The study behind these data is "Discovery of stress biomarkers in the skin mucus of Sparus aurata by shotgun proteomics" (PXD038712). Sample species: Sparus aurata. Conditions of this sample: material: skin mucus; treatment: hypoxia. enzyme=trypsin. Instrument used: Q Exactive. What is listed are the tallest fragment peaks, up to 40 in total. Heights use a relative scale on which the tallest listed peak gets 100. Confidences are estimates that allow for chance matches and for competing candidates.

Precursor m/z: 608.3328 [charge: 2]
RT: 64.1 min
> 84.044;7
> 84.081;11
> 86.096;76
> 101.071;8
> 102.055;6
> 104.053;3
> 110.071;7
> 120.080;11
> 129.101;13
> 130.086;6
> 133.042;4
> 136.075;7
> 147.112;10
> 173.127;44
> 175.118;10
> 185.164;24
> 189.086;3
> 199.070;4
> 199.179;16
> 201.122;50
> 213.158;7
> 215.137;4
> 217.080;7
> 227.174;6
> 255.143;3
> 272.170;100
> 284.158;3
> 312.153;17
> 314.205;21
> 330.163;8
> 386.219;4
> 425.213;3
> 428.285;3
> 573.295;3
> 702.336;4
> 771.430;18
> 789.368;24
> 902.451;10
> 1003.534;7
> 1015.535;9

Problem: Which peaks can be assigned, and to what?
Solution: [(175.118, "y1+ +R"), (272.170, "y2+ +P"), (573.295, "y5+ +SVD"), (702.336, "y6+ +E"), (789.368, "y7+ +S"), (902.451, "y8+ +I"), (1015.535, "y9+ +L"), (201.122, "b2+ +TV"), (314.205, "b3+ +L"), (255.143, "y2-NH3+"), (173.127, "a2+"), (185.164, "int VL-CO"), (189.086, "int SE-CO"), (199.070, "int SE-H2O"), (199.179, "int LI-CO"), (213.158, "int VL"), (217.080, "int SE"), (227.174, "int LI"), (312.153, "int VDP"), (330.163, "int ISE"), (84.044, "Imm-E-H2O"), (86.096, "Imm-L/I"), (102.055, "Imm-E")]

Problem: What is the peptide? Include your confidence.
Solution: TVLISESVDPR
Match confidence: 99%

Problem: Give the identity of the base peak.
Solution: Ion: y2+. m/z: 272.170. Corresponds to the last 2 residues (PR), charge 1+.

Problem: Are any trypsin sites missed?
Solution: It has none.